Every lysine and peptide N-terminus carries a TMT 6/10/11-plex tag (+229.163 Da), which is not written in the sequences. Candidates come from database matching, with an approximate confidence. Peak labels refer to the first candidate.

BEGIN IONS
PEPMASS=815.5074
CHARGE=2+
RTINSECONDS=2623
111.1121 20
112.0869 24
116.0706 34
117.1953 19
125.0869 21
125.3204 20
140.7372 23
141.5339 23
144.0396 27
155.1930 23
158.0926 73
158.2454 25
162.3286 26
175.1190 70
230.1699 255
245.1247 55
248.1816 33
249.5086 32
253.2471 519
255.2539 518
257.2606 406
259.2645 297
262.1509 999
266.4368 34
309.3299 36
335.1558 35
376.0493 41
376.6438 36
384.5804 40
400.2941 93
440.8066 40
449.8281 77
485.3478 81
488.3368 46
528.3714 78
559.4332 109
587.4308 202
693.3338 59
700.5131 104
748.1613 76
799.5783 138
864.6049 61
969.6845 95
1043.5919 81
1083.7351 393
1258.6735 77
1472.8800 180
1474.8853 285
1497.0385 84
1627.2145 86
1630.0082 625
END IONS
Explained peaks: 175.1190 (y1 +R) | 262.1509 (y2 +S) | 1043.5919 (y10) | 587.4308 (b1 +K) | 700.5131 (b2 +L) | 799.5783 (b3 +V) | 969.6845 (b5 +VA) | 485.3478 (b5(2+)) | 1083.7351 (b6 +N) | 158.0926 (y1-NH3) | 245.1247 (y2-NH3) | 559.4332 (a1) | 1630.0082 (p) | 112.0869 (imm R-NH3) | 230.1699 (intact tag)
Sequence: KLVVANIGDSR [very strong]
Mods: only the fixed ones | Mass error: +1.4 ppm | Intensity explained: 48% | Species: Pisum sativum | Precursor neutral mass: 1629.000 Da | Residues whose order the peaks leave open: V4-A5, I7-D9

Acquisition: Material from Lathyrus oleraceus subsp. oleraceus was analysed. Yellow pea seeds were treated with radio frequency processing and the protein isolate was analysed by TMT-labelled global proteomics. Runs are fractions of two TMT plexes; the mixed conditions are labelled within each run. Sample details: material: seed protein isolate. For digestion, trypsin was used. Data acquired on Q Exactive.